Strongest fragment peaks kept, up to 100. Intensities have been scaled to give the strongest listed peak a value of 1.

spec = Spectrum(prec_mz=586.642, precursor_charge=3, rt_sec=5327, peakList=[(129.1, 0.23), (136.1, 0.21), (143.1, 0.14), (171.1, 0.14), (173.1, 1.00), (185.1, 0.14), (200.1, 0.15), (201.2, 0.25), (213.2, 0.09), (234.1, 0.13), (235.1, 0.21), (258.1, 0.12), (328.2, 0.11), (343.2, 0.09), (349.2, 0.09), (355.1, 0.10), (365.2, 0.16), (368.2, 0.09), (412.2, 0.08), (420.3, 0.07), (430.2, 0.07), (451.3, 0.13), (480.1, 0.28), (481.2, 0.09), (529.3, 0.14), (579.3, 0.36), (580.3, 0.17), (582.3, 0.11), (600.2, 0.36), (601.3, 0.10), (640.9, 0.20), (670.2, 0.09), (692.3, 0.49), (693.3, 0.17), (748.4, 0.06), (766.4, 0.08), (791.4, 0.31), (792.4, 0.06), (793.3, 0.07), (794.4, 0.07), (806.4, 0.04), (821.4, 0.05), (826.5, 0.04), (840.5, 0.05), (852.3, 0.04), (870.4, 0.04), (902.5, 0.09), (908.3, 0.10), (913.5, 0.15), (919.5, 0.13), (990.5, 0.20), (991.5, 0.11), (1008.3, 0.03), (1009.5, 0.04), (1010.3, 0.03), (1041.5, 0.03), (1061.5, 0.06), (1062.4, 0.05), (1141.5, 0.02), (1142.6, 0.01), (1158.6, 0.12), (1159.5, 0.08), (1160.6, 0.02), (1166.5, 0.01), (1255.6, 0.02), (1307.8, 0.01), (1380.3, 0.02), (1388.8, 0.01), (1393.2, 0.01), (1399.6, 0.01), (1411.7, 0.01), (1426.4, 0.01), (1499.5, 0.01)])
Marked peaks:
- y1-H2O, 129.1
- a2, 173.1
- b2, 201.2
- y2, 234.1
- b3, 258.1
- a4, 343.2
- b7²⁺, 349.2
- y3, 365.2
- b9²⁺, 420.3
- y8-H2O²⁺, 451.3
- y4, 480.1
- y4 iso1, 481.2
- y5, 579.3
- y5 iso1, 580.3
- b6-H2O, 582.3
- b6, 600.2
- b6 iso1, 601.3
- y6, 692.3
- y6 iso1, 693.3
- y7, 791.4
- y7 iso1, 792.4
- b16²⁺, 806.4
- b9-H2O, 821.4
- y8-NH3, 902.5
- y8, 919.5
- y9, 990.5
- y9 iso1, 991.5
- y10, 1061.5
- y11-NH3, 1141.5
- y11-NH3 iso1, 1142.6
- y11, 1158.6
- y11 iso1, 1159.5
Candidate: SIGIDNPAAQVLVDMSK
Confidence: almost certain, 99%
Other candidates: none
PTMs: none
Calculated monoisotopic mass: 1756.9029 Da
Matched intensity: 66%
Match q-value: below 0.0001
From protein: T-complex protein 1 subunit beta (cct2.S, Q8AVB7)
Taxon: Xenopus laevis
Residues whose order the peaks leave open: S1-I2, I4-N6

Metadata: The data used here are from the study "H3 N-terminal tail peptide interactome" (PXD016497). Material from Xenopus laevis was analysed. The sample: material: egg extract; extract: biotinylated H3.3 N-terminal tail peptide pull-down, streptavidin beads. The proteins were cleaved with trypsin. Mass spectrometer Orbitrap Fusion, fragmentation HCD. Fragments were measured at unit resolution, so match them within 0.5 m/z.